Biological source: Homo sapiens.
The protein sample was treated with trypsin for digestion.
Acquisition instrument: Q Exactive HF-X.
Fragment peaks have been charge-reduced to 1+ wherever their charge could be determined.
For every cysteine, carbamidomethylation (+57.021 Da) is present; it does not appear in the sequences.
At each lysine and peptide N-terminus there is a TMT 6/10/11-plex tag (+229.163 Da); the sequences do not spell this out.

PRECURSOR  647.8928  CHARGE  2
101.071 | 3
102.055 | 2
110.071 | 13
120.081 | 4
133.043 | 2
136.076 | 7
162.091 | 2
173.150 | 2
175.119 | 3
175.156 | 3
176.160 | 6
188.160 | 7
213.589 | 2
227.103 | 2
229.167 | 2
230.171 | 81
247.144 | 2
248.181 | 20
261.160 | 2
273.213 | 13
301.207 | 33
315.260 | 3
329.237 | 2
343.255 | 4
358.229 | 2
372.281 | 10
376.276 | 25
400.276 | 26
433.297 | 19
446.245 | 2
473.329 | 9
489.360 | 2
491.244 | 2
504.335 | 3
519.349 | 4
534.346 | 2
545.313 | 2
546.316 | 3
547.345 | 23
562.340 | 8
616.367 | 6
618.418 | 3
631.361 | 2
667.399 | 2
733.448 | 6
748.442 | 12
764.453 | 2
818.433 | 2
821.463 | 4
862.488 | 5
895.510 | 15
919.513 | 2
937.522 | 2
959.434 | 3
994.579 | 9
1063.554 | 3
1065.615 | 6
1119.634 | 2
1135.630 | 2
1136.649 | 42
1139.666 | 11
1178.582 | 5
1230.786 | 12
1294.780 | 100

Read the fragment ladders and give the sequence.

The neutral mass calculated from the precursor m/z 647.8928 and charge 2+ is 1293.771 Da.

y ladder as read from the C-terminus, with water plus a proton (19.018) as the base:
y1 376.276: +357.258 = K(+229.16)
y2 433.297: +57.021 = G
y3 562.340: +129.043 = E
y5 748.442: +186.102 = possibly S + V (order not shown)
y6 895.510: +147.068 = F
y7 994.579: +99.069 = V
From the last y ion up to MH+: 300.20 = A with the terminal +229.16

b series, reading in from the N-terminus, initial value a proton (1.007):
b1 301.207: +300.200 = A with the terminal +229.16
b2 400.276: +99.069 = V
b3 547.345: +147.069 = F
b5 733.448: +186.103 = possibly S + V (order not shown)
b6 862.488: +129.040 = E
b7 919.513: +57.025 = G
Beyond the last b ion, up to the whole peptide (MH+, less water): 357.25 = K(+229.16)

So far the sequence reads AVF<186.103>EGK, with masses in place of the unread parts.

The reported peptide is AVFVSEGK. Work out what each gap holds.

VS accounts for the 186.103 gap (calc. 186.100).
The peptide's calculated mass is 1293.770 Da.

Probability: 99%
Matched peaks: 376.276 (y1) | 433.297 (y2) | 562.340 (y3) | 748.442 (y5) | 895.510 (y6) | 994.579 (y7) | 301.207 (b1) | 400.276 (b2) | 547.345 (b3) | 733.448 (b5) | 862.488 (b6) | 919.513 (b7) | 545.313 (y3-17) | 631.361 (y4-18) | 273.213 (a1) | 372.281 (a2) | 519.349 (a3) | 1294.780 (precursor) | 102.055 (Imm-E) | 120.081 (Imm-F) | 230.171 (whole tag)